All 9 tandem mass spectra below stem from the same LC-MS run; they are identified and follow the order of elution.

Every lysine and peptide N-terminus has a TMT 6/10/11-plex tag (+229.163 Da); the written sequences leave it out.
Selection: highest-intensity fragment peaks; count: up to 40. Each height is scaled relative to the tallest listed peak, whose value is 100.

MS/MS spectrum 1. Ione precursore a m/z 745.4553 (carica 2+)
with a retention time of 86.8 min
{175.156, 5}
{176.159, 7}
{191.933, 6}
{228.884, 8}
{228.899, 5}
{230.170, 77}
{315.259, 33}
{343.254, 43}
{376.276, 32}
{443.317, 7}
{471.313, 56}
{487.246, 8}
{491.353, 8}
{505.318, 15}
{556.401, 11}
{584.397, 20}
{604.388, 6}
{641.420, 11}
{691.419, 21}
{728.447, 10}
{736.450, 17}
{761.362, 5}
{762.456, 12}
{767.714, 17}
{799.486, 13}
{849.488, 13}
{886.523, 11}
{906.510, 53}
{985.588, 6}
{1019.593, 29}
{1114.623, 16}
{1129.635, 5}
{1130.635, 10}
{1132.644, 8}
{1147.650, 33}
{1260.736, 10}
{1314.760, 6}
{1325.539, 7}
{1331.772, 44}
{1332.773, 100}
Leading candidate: IQIGSASVEK
Assignment confidence: 0.99
Intensity explained: 70%
Cleavages seen: 9 of 9
Assigned peaks:
mz,ion
376.276,y1+
505.318,y2+
604.388,y3+
691.419,y4+
762.456,y5+
849.488,y6+
906.510,y7+
1019.593,y8+
1147.650,y9+
343.254,b1+
471.313,b2+
584.397,b3+
641.420,b4+
728.447,b5+
799.486,b6+
886.523,b7+
985.588,b8+
1114.623,b9+
1129.635,y9-H2O+
1130.635,y9-NH3+
315.259,a1+
443.317,a2+
556.401,a3+
736.450,precursor-H2O++
230.170,tag ion

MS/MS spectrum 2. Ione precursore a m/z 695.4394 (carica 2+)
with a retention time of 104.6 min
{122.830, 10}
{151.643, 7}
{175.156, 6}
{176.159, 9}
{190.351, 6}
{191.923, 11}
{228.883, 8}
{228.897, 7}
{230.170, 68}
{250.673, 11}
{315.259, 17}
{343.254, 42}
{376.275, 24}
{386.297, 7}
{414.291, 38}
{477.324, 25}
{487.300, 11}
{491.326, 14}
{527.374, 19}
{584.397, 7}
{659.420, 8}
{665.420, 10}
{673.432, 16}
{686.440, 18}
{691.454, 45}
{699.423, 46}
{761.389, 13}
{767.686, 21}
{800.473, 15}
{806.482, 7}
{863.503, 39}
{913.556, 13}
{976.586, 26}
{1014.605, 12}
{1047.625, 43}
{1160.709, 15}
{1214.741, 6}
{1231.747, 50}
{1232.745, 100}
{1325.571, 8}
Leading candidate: LALGDTITK
Assignment confidence: 0.99
Intensity explained: 60%
Cleavages seen: 8 of 8
Assigned peaks:
mz,ion
376.275,y1+
477.324,y2+
691.454,y4+
806.482,y5+
863.503,y6+
976.586,y7+
1047.625,y8+
343.254,b1+
414.291,b2+
527.374,b3+
584.397,b4+
699.423,b5+
800.473,b6+
913.556,b7+
1014.605,b8+
315.259,a1+
386.297,a2+
686.440,precursor-H2O++
230.170,tag ion

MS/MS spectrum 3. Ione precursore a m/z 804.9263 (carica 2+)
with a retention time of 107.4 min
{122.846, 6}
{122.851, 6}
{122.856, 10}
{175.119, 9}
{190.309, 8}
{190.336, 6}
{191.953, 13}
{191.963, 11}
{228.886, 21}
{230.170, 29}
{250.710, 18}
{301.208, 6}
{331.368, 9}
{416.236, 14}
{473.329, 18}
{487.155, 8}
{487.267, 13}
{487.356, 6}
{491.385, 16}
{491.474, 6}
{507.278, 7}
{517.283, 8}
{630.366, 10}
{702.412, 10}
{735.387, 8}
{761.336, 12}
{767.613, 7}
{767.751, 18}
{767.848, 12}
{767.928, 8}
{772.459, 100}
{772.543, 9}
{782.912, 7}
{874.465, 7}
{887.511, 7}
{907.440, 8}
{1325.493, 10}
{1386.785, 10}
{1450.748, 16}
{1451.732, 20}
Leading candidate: YNLDGDELLTAR
Assignment confidence: 0.90
Intensity explained: 15%
Cleavages seen: 4 of 11
Assigned peaks:
mz,ion
175.119,y1+
702.412,y6+
874.465,y8+
507.278,b2+
735.387,b4+
907.440,b6+
230.170,tag ion

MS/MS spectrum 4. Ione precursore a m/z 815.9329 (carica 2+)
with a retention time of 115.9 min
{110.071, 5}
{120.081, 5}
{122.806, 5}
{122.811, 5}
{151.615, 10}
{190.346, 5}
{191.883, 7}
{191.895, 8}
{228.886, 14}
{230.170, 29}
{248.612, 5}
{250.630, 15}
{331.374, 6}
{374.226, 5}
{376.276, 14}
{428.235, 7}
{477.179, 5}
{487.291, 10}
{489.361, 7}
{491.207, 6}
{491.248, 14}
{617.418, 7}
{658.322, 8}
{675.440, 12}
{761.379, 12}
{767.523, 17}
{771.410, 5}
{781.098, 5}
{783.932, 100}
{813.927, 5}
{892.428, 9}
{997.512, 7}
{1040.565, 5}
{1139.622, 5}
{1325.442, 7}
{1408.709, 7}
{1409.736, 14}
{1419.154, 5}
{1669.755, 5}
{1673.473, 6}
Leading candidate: M[+15.9949]DVSYDWLK
Assignment confidence: 0.90
Intensity explained: 44%
Cleavages seen: 5 of 8
Assigned peaks:
mz,ion
376.276,y1+
489.361,y2+
675.440,y3+
1040.565,y6+
1139.622,y7+
428.235,b2-CH4SO+
892.428,b6-CH4SO+
783.932,precursor-CH4SO++
230.170,tag ion

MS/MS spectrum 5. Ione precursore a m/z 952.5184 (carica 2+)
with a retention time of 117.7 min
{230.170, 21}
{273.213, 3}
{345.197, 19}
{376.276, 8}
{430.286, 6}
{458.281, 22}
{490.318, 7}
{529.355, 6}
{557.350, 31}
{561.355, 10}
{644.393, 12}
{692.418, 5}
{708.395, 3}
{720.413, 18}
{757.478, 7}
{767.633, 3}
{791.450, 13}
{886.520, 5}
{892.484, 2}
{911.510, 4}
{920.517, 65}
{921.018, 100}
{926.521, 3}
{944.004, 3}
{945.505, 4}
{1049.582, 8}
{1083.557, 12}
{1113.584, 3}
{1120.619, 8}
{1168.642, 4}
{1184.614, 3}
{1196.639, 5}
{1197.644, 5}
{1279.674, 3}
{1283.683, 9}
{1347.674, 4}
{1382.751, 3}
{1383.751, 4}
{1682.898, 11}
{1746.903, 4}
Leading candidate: DLVYAYEIM[+15.9949]ANK
Assignment confidence: 0.99
Intensity explained: 93%
Cleavages seen: 10 of 11
Assigned peaks:
mz,ion
376.276,y1+
490.318,y2+
561.355,y3+
708.395,y4+
1113.584,y7+
1184.614,y8+
1347.674,y9+
345.197,b1+
458.281,b2+
557.350,b3+
720.413,b4+
791.450,b5+
1083.557,b7+
1196.639,b8+
644.393,y4-CH4SO+
757.478,y5-CH4SO+
886.520,y6-CH4SO+
1049.582,y7-CH4SO+
1120.619,y8-CH4SO+
1283.683,y9-CH4SO+
1382.751,y10-CH4SO+
1279.674,b9-CH4SO+
430.286,a2+
529.355,a3+
692.418,a4+
1168.642,a8+
920.517,precursor-CH4SO++
944.004,precursor-NH3++
230.170,tag ion
921.018,precursor-CH4SO++ M+1
1197.644,b8+ M+1
1383.751,y10-CH4SO+ M+1

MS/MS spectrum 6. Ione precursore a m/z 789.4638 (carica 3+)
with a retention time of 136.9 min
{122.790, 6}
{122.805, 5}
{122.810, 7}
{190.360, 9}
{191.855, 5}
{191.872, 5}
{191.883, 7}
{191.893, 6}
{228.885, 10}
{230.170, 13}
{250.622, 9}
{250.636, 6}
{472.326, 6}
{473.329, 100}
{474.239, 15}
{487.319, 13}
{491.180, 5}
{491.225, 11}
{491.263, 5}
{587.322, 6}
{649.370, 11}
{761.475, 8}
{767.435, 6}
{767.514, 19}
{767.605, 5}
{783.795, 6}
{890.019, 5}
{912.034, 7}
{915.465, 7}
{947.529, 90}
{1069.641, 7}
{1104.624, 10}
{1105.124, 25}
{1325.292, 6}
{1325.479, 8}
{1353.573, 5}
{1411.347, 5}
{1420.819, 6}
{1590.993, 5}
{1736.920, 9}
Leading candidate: EDIAEQIIRPTGLLDPK
Assignment confidence: 0.90
Intensity explained: 52%
Cleavages seen: 6 of 16
Assigned peaks:
mz,ion
473.329,y2+
1069.641,y8+
474.239,b2+
587.322,b3+
915.465,b6+
649.370,b9++
890.019,b14++
947.529,b15++
783.795,precursor-NH3+++
230.170,tag ion

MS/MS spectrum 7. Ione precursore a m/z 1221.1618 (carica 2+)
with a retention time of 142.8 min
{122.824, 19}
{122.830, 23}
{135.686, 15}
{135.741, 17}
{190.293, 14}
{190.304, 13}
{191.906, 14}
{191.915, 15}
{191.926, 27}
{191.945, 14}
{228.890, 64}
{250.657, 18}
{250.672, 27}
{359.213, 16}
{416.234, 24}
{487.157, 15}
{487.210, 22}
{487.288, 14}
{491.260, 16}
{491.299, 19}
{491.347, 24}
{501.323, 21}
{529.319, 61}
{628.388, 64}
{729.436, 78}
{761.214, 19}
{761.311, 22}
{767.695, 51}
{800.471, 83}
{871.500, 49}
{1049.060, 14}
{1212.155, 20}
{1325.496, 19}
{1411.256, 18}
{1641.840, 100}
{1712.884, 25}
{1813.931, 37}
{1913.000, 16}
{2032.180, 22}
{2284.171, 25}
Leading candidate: EGLVTAPAGTSIEDAEAILQAR
Assignment confidence: 0.90
Intensity explained: 51%
Cleavages seen: 8 of 21
Assigned peaks:
mz,ion
871.500,y8+
1712.884,y17+
1813.931,y18+
1913.000,y19+
359.213,b1+
416.234,b2+
529.319,b3+
628.388,b4+
729.436,b5+
800.471,b6+
1641.840,b15+
501.323,a3+
1212.155,precursor-H2O++

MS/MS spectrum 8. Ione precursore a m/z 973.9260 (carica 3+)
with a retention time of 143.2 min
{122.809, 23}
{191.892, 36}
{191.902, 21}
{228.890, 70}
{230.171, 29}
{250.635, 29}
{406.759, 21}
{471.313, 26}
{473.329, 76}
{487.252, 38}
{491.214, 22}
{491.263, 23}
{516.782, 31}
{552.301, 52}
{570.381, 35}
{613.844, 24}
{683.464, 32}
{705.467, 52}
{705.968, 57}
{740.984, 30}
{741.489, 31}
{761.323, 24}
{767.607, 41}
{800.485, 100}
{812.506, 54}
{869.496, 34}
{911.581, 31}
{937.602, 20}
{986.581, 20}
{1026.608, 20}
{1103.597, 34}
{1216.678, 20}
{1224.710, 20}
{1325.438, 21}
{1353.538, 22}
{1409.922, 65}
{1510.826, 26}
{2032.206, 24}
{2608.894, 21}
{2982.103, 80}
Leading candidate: GIAVLEVDEANVAPVAAQLKPK
Assignment confidence: 0.90
Intensity explained: 39%
Cleavages seen: 9 of 21
Assigned peaks:
mz,ion
473.329,y2+
1409.922,y9+
705.467,y9++
740.984,y10++
471.313,b3+
570.381,b4+
683.464,b5+
812.506,b6+
911.581,b7+
1026.608,b8+
1510.826,b13+
230.171,tag ion
705.968,y9++ M+1
741.489,y10++ M+1
Apparently also in the isolation window: TNLPDVYAIGDATLVYSVPAQQK (3+), giving y5+ 800.485, b6+ 869.496, y7+ 986.581, b8+ 1103.597, b9+ 1216.678

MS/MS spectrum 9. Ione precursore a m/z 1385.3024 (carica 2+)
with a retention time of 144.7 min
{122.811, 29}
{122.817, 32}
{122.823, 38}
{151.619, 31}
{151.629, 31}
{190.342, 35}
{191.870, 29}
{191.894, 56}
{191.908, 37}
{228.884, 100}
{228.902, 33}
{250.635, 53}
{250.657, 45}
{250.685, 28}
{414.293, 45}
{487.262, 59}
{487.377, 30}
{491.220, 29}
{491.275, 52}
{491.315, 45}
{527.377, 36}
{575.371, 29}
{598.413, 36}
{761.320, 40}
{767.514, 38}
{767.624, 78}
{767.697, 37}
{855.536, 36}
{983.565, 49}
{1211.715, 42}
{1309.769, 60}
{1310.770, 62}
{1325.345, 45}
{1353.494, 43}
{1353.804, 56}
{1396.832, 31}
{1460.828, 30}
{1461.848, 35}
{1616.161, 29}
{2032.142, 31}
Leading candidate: AILAGAQELNVPVIIQTSM[+15.9949]GAAK
Assignment confidence: 0.90
Intensity explained: 22%
Cleavages seen: 6 of 22
Assigned peaks:
mz,ion
575.371,y4+
1460.828,y12+
414.293,b2+
527.377,b3+
598.413,b4+
983.565,b8+
1309.769,b11+
1396.832,y12-CH4SO+
1310.770,b11+ M+1

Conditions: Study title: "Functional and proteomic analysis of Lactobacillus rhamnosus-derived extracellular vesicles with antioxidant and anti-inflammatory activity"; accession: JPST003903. Sampled organism(s): Lacticaseibacillus rhamnosus. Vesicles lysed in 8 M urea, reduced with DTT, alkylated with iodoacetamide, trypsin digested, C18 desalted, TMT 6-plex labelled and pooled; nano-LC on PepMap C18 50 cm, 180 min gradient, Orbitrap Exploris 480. Sample details: strain: BS-Pro-8 (KCTC 15876BP); material: bacterial vesicles (extracellular vesicles and cell-derived vesicles, pooled); method: TMT 6-plex, nano-LC C18, Orbitrap Exploris 480; tmt channels: extracellular vesicles and cell-derived vesicles. Protease used: trypsin. Dissociation method: HCD.